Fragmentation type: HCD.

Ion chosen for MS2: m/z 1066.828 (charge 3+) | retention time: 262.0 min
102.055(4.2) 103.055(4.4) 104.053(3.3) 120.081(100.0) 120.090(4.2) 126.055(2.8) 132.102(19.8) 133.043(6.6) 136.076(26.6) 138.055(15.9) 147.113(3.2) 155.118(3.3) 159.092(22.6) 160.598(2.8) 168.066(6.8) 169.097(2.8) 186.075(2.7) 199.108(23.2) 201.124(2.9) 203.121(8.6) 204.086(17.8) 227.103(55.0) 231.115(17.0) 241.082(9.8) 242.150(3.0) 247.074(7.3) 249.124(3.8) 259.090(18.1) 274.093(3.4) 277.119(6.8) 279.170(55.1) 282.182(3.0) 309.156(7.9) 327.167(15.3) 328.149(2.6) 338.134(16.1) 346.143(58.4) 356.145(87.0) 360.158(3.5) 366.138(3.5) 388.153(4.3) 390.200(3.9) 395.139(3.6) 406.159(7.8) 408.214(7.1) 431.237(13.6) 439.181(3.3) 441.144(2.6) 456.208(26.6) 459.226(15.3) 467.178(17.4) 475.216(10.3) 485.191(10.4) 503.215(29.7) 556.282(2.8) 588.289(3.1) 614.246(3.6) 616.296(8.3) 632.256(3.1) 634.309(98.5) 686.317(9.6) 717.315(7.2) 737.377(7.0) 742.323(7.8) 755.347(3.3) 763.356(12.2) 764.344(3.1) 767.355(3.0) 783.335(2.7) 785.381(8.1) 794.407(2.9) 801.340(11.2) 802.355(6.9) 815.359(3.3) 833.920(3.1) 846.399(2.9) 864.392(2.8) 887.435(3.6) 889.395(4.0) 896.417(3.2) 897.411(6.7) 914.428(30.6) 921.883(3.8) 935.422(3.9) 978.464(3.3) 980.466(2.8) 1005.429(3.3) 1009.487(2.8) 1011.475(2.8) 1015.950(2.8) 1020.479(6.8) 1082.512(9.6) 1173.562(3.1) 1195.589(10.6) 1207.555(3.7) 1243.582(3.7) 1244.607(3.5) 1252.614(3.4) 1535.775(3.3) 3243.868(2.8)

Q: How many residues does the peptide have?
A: Residue count: 29.

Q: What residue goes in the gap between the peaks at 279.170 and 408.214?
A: The separation is 129.044, consistent with glutamate (E) at residue mass 129.043.

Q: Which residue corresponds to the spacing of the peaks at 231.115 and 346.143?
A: The peaks are 115.028 apart, matching aspartate (D) with residue mass 115.027.

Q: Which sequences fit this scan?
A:
1. VMDLPTQEPALGTTC[+57.0215]YASGWGSIEPEEFL | 99%

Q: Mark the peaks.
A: imm. F 120.081 | y5 634.309 | internal EPE 356.145 | b3 346.143 | y2 279.170 | internal EP 227.103 | b8 914.428 | internal PEEF 503.215 | imm. Y 136.076 | internal PTQE 456.208 | internal PT 199.108 | imm. W 159.092 | y1 132.102 | internal EE 259.090 | b2 231.115 | internal EPE-H2O 338.134 | internal PTQ 327.167 | b4 459.226 | y6 763.356 | b11 1195.589 | internal EPEE 485.191 | internal EE-H2O 241.082 | b10 1082.512 | a2 203.121 | y5-H2O 616.296 | b7 785.381 | internal PTQ-H2O 309.156 | internal EEF 406.159 | internal MD 247.074 | y3 408.214 | y9 1020.479 | internal EF 277.119 | b8-NH3 897.411 | imm. C(cam) 133.043 | imm. E 102.055 | y3-H2O 390.200 | internal EF-CO 249.124 | internal C[+57.0215]YA 395.139 | internal MDL 360.158 | b12 1252.614 | imm. M 104.053 | b8-H2O 896.417 | internal PAL 282.182 | internal ALG 242.150 | internal SI 201.124 | internal PA 169.097 | b9 1011.475 | b5 556.282

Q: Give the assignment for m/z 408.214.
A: Peak at m/z 408.214, assigned y3: the last 3 residues (EFL), charge 1+.

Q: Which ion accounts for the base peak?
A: At m/z 120.081: imm. F, corresponding to the immonium ion of phenylalanine.